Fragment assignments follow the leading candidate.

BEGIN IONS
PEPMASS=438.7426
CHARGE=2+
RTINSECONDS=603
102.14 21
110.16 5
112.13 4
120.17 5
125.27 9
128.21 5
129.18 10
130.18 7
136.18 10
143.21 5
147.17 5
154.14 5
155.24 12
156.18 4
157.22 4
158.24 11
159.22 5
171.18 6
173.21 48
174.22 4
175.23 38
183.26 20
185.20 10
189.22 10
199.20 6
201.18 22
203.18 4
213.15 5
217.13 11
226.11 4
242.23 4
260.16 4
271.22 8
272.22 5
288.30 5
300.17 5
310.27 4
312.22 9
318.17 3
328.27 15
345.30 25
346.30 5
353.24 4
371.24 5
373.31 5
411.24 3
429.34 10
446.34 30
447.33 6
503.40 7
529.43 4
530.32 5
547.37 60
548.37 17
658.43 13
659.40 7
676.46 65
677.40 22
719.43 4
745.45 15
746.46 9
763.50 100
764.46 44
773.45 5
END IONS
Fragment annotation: {"175.23": "y1 +R", "288.30": "y2 +L", "345.30": "y3 +G", "446.34": "y4 +T", "547.37": "y5 +T", "676.46": "y6 +E", "763.50": "y7 +S", "201.18": "b2 +LS", "158.24": "y1-NH3", "271.22": "y2-NH3", "328.27": "y3-NH3", "429.34": "y4-NH3", "529.43": "y5-H2O", "530.32": "y5-NH3", "658.43": "y6-H2O", "745.45": "y7-H2O", "183.26": "b2-H2O", "312.22": "b3-H2O", "173.21": "a2", "447.33": "y4 M+1", "548.37": "y5 M+1", "677.40": "y6 M+1", "764.46": "y7 M+1"}
Rank 1: LSETTGLR (prob. 0.99)
Error: -0.7 ppm
Share of listed intensity explained: 70%
Bond coverage: 7 of 7
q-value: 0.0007
Source protein: Neprilysin-1 (100577845, A0A7M7GU97)
Position in protein: 880-887
Neutral mass: 875.471 Da
Stretches of unproven order: none

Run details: Material from Apis mellifera was analysed. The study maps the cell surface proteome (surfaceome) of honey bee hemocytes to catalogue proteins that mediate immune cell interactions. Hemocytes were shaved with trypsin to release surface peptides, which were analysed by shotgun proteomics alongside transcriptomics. The sample was digested using trypsin. The spectra come from Orbitrap Exploris 240, and fragmentation was by HCD. The fragment scans are low resolution (about ±0.5 m/z).